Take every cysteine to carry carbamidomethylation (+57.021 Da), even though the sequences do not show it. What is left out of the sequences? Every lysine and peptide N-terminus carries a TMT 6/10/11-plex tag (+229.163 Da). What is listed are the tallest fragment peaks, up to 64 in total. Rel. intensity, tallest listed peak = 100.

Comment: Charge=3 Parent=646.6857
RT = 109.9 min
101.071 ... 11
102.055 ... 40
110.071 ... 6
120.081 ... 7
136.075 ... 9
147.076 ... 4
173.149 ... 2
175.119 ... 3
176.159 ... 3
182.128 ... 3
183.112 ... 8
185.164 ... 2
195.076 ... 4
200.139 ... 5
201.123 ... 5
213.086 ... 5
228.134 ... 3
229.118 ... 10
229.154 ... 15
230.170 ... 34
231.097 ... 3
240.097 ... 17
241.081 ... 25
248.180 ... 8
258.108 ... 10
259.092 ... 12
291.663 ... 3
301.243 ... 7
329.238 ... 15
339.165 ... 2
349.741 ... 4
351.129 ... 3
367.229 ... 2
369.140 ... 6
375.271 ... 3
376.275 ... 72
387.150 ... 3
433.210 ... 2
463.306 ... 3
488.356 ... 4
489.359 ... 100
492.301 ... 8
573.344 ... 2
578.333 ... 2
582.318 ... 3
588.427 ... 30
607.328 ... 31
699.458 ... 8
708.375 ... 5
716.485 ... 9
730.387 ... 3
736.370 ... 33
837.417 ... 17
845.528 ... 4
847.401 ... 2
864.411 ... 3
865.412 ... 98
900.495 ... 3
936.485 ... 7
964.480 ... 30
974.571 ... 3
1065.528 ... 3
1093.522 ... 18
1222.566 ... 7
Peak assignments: 101.071 is imm Q, 102.055 is imm E, 136.075 is imm Y, 200.139 is internal-QV-CO, 201.123 is internal-EV-CO, 228.134 is internal-QV, 229.118 is internal-EV, 230.170 is whole tag, 231.097 is internal-EE-CO, 240.097 is internal-EQ-H2O, 241.081 is internal-EE-H2O, 258.108 is internal-EQ, 259.092 is internal-EE, 301.243 is a1, 329.238 is b1, 369.140 is internal-EEQ-H2O, 376.275 is y1, 387.150 is internal-EEQ, 489.359 is y2, 492.301 is b2, 588.427 is y3, 607.328 is b3, 699.458 is y4-NH3, 708.375 is a4, 716.485 is y4, 736.370 is b4, 837.417 is a5, 845.528 is y5, 847.401 is b5-H2O, 865.412 is b5, 936.485 is a6, 964.480 is b6, 974.571 is y6, 1065.528 is a7, 1093.522 is b7, 1222.566 is b8
Candidate: VYDEEVEEQVLK
Conf.: near certain, 99%
PTMs: only the fixed ones; Calculated mass: 1937.0399 Da; Precursor error: -2.4 ppm; Share of listed intensity explained: 86%; Backbone bonds with an ion: 11 of 11; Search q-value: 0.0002; Taxon: Mus musculus; Precursor neutral mass: 1937.035 Da; Order not shown by the fragments: none

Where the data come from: Taxon: Mus musculus. Proteolysis: trypsin. Instrument: Q Exactive (fragmentation by HCD).